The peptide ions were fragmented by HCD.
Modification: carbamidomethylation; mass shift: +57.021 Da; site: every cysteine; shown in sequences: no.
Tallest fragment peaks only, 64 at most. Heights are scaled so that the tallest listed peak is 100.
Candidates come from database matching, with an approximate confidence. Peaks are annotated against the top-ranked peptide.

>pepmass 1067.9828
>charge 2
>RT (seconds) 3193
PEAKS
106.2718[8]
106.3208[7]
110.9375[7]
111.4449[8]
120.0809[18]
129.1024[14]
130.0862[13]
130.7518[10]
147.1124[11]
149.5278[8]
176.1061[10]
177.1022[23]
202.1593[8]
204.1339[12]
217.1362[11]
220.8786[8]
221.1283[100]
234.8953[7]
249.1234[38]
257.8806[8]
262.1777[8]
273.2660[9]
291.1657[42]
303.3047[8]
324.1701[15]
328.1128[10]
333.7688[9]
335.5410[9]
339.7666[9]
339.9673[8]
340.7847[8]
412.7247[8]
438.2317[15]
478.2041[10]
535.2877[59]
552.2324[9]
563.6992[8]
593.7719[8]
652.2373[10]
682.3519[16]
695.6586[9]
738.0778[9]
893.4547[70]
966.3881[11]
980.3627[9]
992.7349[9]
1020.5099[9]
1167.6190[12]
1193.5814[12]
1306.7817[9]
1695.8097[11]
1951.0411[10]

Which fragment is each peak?
147.1124 is y1, 204.1339 is y2, 291.1657 is y3, 438.2317 is y4, 535.2877 is y5, 682.3519 is y6, 893.4547 is y8, 1193.5814 is y10, 249.1234 is b2, 129.1024 is y1-H2O, 130.0862 is y1-NH3, 221.1283 is a2, 120.0809 is imm(F)

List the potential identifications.
TFEDTSNFYHPNFPFSGK
Certainty: secure
Not ruled out: nothing close

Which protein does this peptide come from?
Alpha-2-macroglobulin-like protein 1 (A2ML1, A8K2U0), residues 343 to 360.

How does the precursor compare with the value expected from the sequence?
Calculated m/z: 1067.9789; error: +3.7 ppm.

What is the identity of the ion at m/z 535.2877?
That peak, m/z 535.2877, is y5: the last 5 residues (PFSGK), charge 1+.